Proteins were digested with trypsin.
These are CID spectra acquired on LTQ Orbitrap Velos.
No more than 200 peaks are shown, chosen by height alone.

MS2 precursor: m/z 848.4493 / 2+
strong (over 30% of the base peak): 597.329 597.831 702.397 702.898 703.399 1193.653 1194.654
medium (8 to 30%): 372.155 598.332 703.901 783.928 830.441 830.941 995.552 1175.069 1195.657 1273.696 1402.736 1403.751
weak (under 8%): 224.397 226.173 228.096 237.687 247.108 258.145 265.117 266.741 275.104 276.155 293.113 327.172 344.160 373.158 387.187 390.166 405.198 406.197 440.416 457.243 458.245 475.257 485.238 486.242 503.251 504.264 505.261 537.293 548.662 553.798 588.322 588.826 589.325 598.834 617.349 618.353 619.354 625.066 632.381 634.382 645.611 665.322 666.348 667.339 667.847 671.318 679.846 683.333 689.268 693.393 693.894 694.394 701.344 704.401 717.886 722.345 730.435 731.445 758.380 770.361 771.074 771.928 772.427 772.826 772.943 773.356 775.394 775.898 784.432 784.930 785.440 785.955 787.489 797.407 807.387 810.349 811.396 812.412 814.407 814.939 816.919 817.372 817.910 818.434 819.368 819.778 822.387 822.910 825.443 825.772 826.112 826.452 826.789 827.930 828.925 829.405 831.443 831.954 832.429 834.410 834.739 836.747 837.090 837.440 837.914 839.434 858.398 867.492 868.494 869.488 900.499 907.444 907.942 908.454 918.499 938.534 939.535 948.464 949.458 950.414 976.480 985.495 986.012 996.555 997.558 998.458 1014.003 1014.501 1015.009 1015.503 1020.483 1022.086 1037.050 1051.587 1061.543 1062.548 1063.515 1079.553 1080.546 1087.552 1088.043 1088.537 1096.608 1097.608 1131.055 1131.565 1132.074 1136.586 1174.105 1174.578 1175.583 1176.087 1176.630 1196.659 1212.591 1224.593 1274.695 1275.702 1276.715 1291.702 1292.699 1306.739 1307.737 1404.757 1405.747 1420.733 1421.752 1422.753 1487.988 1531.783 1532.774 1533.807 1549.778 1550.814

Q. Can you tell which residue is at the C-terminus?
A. Lysine (K).

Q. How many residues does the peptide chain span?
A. Length: 15 residues.

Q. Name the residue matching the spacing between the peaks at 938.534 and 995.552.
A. It works out to 57.018, which fits glycine (G) (residue mass 57.021).

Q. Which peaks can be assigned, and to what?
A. 276.155 is y2 | 405.198 is y3 | 504.264 is y4 | 617.349 is y5 | 730.435 is y6 | 867.492 is y7 | 938.534 is y8 | 995.552 is y9 | 1096.608 is y10 | 1193.653 is y11 | 597.329 is y11^2 | 1306.739 is y12 | 702.397 is y13^2 | 783.928 is y14^2 | 293.113 is b2 | 390.166 is b3 | 503.251 is b4 | 701.344 is b6 | 829.405 is b8 | 1079.553 is b10 | 1291.702 is b12 | 1420.733 is b13 | 1549.778 is b14 | 775.394 is b14^2 | 258.145 is y2-H2O | 387.187 is y3-H2O | 1176.630 is y11-NH3 | 588.322 is y11-H2O^2 | 693.393 is y13-H2O^2 | 275.104 is b2-H2O | 372.155 is b3-H2O | 485.238 is b4-H2O | 683.333 is b6-H2O | 811.396 is b8-H2O | 948.464 is b9-H2O | 1061.543 is b10-H2O | 1273.696 is b12-H2O | 1402.736 is b13-H2O | 1531.783 is b14-H2O | 265.117 is a2 | 475.257 is a4 | 373.158 is b3-H2O M+1 | 406.197 is y3 M+1 | 486.242 is b4-H2O M+1 | 588.826 is y11-H2O^2 M+1 | 589.325 is y11-H2O^2 M+2 | 597.831 is y11^2 M+1 | 598.332 is y11^2 M+2 | 598.834 is y11^2 M+3 | 618.353 is y5 M+1 | 619.354 is y5 M+2 | 693.894 is y13-H2O^2 M+1 | 694.394 is y13-H2O^2 M+2 | 702.898 is y13^2 M+1 | 703.399 is y13^2 M+2 | 703.901 is y13^2 M+3 | 731.445 is y6 M+1 | 775.898 is b14^2 M+1 | 784.432 is y14^2 M+1 | 784.930 is y14^2 M+2 | 868.494 is y7 M+1 | 939.535 is y8 M+1 | 996.555 is y9 M+1 | 997.558 is y9 M+2 | 1062.548 is b10-H2O M+1 | 1097.608 is y10 M+1 | 1194.654 is y11 M+1 | 1195.657 is y11 M+2 | 1196.659 is y11 M+3 | 1274.695 is b12-H2O M+1 | 1275.702 is b12-H2O M+2 | 1276.715 is b12-H2O M+3 | 1292.699 is b12 M+1 | 1307.737 is y12 M+1 | 1403.751 is b13-H2O M+1 | 1404.757 is b13-H2O M+2 | 1532.774 is b14-H2O M+1

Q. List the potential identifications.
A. EYPLPTGAHILVEEK (high, 99%)